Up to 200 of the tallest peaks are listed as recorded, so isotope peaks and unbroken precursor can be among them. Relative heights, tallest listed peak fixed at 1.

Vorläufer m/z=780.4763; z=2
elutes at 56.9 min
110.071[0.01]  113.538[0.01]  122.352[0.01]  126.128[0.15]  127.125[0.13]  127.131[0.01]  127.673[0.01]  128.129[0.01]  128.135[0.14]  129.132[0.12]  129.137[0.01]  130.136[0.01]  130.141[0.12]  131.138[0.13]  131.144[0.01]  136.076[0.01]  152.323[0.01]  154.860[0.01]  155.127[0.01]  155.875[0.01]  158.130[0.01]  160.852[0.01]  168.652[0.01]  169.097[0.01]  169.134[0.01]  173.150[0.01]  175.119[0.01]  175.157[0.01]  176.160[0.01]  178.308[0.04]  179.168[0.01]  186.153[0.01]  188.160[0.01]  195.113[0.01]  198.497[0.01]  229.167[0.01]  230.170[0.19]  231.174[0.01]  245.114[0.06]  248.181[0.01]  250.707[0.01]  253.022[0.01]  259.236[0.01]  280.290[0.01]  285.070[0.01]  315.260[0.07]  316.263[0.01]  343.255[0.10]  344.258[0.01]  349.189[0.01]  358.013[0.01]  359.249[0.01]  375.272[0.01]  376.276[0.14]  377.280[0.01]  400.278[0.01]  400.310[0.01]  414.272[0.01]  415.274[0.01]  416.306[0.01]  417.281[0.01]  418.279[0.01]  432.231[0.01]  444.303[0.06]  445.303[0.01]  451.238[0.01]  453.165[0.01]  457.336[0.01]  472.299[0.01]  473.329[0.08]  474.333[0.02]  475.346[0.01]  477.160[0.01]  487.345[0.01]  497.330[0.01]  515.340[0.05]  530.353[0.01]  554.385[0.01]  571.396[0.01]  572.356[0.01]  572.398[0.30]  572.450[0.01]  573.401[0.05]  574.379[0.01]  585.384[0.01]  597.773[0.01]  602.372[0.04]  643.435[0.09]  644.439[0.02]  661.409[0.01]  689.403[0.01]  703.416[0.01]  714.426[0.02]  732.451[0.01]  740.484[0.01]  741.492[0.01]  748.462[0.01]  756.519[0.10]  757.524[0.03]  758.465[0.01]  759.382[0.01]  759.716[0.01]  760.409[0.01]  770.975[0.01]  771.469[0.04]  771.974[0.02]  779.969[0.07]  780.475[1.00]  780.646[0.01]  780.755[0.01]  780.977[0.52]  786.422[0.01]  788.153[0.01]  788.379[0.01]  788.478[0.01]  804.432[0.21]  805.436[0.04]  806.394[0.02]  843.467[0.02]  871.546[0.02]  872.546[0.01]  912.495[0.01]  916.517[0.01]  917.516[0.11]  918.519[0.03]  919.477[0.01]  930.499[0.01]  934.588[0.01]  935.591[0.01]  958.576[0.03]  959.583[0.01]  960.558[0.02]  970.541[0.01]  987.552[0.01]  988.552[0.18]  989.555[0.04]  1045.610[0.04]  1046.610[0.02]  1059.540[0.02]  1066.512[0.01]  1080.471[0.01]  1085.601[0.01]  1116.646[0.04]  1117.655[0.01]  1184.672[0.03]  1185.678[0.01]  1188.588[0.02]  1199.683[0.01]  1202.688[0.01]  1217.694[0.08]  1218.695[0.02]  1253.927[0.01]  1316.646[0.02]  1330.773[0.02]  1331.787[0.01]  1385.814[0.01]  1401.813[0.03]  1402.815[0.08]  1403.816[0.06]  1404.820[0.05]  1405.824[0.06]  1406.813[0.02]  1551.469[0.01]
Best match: [TMT6plex]-ITASSDLAPVK[TMT6plex]
Confidence: 99%
Runners-up: none found
Mods: a TMT 6/10/11-plex tag on the N-terminus and a TMT 6/10/11-plex tag on K11; Molecular formula: C64[13C]8H124N14[15N]2O21; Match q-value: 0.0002; Precursor neutral mass: 1558.938 Da
Annotated peaks:
mz,ion
376.276,y_1
475.346,y_2
572.398,y_3
643.435,y_4
756.519,y_5
871.546,y_6
958.576,y_7
1045.610,y_8
1116.646,y_9
1217.694,y_10
343.255,b_1
444.303,b_2
515.340,b_3
602.372,b_4
689.403,b_5
804.432,b_6
917.516,b_7
988.552,b_8
1085.601,b_9
1184.672,b_10
359.249,y_1-17
457.336,y_2-18
554.385,y_3-18
1199.683,y_10-18
497.330,b_3-18
786.422,b_6-18
970.541,b_8-18
315.260,a_1
416.306,a_2
487.345,a_3
574.379,a_4
661.409,a_5
960.558,a_8
771.469,parent-18^2+
780.475,parent^2+
169.097,internal AP
230.170,tag ion
126.128,reporter
127.125,reporter
127.131,reporter
128.129,reporter
128.135,reporter
129.132,reporter
129.137,reporter
130.136,reporter
130.141,reporter
131.138,reporter
131.144,reporter
231.174,tag ion isotope
316.263,a_1 isotope
344.258,b_1 isotope
377.280,y_1 isotope
445.303,b_2 isotope
573.401,y_3 isotope
644.439,y_4 isotope
757.524,y_5 isotope
771.974,parent-18^2+ isotope
780.977,parent^2+ isotope
805.436,b_6 isotope
872.546,y_6 isotope
918.519,b_7 isotope
959.583,y_7 isotope
989.555,b_8 isotope
1046.610,y_8 isotope
1117.655,y_9 isotope
1185.678,b_10 isotope
1218.695,y_10 isotope

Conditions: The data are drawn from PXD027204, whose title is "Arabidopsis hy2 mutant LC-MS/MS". Sample species: Arabidopsis thaliana. Protease used: trypsin. Instrument: Orbitrap Fusion Lumos (fragmentation by HCD).